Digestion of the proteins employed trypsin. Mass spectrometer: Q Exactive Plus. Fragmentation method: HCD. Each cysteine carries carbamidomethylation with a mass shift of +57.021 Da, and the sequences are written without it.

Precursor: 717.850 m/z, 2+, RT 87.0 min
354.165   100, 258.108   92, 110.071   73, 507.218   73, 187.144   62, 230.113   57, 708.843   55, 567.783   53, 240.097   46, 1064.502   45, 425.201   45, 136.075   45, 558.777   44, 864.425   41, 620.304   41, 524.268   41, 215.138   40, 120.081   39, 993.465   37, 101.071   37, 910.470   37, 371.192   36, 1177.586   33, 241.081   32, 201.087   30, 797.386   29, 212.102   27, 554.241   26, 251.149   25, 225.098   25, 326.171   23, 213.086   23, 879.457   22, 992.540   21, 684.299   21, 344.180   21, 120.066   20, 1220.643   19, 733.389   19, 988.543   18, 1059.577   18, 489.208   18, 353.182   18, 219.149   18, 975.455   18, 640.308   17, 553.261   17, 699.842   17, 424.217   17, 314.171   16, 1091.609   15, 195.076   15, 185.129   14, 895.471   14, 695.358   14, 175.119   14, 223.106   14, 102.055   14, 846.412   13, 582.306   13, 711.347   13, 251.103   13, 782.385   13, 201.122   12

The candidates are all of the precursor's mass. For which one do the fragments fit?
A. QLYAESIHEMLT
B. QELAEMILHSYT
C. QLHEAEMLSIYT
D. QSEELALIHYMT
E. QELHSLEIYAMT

B
How many b and y ions does each candidate match? 1 for A, 10 for B, 1 for C, 2 for D and 6 for E.

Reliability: 99%
Interpreted peaks: y1 at 120.066; y4 at 507.218; y5 at 620.304; y6 at 733.389; y7 at 864.425; y8 at 993.465; y9 at 1064.502; y10 at 1177.586; b2 at 258.108; b3 at 371.192; y1-H2O at 102.055; y4-H2O at 489.208; y7-H2O at 846.412; y8-H2O at 975.455; b2-H2O at 240.097; b2-NH3 at 241.081; b3-H2O at 353.182; b3-NH3 at 354.165; b4-H2O at 424.217; b4-NH3 at 425.201; b5-H2O at 553.261; b5-NH3 at 554.241; b6-H2O at 684.299; b7-H2O at 797.386; b8-H2O at 910.470; b9-H2O++ at 524.268; b10-H2O++ at 567.783; a1 at 101.071; a2 at 230.113; parent-H2O++ at 708.843; internal-LA at 185.129; internal-AE at 201.087; internal-SY-CO at 223.106; internal-HS at 225.098; internal-SY at 251.103; internal-LH at 251.149; internal-ELA at 314.171; immonium H at 110.071; immonium Y at 136.075